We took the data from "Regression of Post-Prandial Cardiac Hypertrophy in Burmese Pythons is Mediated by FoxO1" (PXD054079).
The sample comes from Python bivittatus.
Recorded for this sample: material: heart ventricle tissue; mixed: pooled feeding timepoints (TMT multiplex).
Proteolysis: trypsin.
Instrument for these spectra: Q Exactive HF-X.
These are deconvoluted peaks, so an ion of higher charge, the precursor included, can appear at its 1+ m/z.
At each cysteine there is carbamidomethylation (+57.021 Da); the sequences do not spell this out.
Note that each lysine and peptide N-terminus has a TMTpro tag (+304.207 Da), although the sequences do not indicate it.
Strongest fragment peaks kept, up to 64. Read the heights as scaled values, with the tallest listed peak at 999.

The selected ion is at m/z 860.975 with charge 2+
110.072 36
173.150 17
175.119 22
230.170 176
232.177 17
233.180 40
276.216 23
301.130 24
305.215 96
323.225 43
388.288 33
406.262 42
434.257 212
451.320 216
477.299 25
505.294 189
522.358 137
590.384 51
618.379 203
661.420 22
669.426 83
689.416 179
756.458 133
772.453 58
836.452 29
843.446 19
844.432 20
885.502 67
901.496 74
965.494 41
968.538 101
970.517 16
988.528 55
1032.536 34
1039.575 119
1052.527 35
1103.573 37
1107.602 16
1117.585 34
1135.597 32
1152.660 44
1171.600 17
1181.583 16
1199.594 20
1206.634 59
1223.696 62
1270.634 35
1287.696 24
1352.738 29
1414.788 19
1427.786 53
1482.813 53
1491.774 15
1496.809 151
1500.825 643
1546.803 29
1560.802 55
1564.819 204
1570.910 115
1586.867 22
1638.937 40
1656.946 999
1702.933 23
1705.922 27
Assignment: EALAM[+15.9949]ESFAK
Match confidence: near certain
Molecular formula: C64[13C]14H127N13[15N]4O23S; Explained intensity: 46%; Cleavages seen: 9 of 9; From protein: T-complex protein 1 subunit beta (CCT2, A0A9F2MXC5); Position in protein: 432-441; Taxon: Python bivittatus; Neutral mass: 1719.935 Da; Residues whose order the peaks leave open: none
Assignments:
110.072 36 ?
173.150 17 ?
175.119 22 ?
230.170 176 ?
232.177 17 ?
233.180 40 ?
276.216 23 ?
301.130 24 ?
305.215 96 cleaved tag
323.225 43 ?
388.288 33 ?
406.262 42 a1
434.257 212 b1
451.320 216 y1
477.299 25 a2
505.294 189 b2
522.358 137 y2
590.384 51 a3
618.379 203 b3
661.420 22 a4
669.426 83 y3
689.416 179 b4
756.458 133 y4
772.453 58 b5-CH4SO
836.452 29 b5
843.446 19 ?
844.432 20 ?
885.502 67 y5
901.496 74 b6-CH4SO
965.494 41 b6
968.538 101 y6-CH4SO
970.517 16 ?
988.528 55 b7-CH4SO
1032.536 34 y6
1039.575 119 y7-CH4SO
1052.527 35 b7
1103.573 37 y7
1107.602 16 ?
1117.585 34 ?
1135.597 32 b8-CH4SO
1152.660 44 y8-CH4SO
1171.600 17 a8
1181.583 16 b8-H2O
1199.594 20 b8
1206.634 59 b9-CH4SO
1223.696 62 y9-CH4SO
1270.634 35 b9
1287.696 24 y9
1352.738 29 ?
1414.788 19 ?
1427.786 53 ?
1482.813 53 ?
1491.774 15 ?
1496.809 151 ?
1500.825 643 ?
1546.803 29 ?
1560.802 55 ?
1564.819 204 ?
1570.910 115 ?
1586.867 22 ?
1638.937 40 ?
1656.946 999 ?
1702.933 23 ?
1705.922 27 ?